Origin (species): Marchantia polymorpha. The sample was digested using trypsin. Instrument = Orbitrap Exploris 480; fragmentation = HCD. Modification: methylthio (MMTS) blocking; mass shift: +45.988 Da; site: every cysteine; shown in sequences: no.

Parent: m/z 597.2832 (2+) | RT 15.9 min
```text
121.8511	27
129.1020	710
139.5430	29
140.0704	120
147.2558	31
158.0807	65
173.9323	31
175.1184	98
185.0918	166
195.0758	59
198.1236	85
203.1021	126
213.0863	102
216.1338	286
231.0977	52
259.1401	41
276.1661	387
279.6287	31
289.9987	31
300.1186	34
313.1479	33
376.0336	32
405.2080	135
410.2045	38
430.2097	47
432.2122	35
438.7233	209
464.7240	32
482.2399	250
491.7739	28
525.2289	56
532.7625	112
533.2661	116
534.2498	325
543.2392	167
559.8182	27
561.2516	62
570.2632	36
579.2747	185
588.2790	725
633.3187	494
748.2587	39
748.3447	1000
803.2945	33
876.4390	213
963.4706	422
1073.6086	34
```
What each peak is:
- y1, 175.12
- y2, 276.17
- y3, 405.21
- y4, 534.25
- y5, 633.32
- y6, 748.34
- y7, 876.44
- y7++, 438.72
- y8, 963.47
- y8++, 482.24
- y9++, 532.76
- b2, 231.10
- b5, 561.25
- y2-NH3, 259.14
- y7-NH3++, 430.21
- b2-H2O, 213.09
- b3-H2O, 300.12
- b5-H2O, 543.24
- a2, 203.10
- precursor-H2O++, 588.28
- SK-H2O internal, 198.12
- SK internal, 216.13
- y9++ isotope, 533.27
Leading candidate: ETSKDVEETR (confidence 0.99)
Chemical formula: C47H80N14O22
Intensity explained: 74%
Bond coverage: 9 of 9
Protein match: TATA element modulatory factor 1 TATA binding domain-containing protein (AXG93_3017s1040, A0A176WHG9)
Species: Marchantia polymorpha
Residues the ladder does not order: none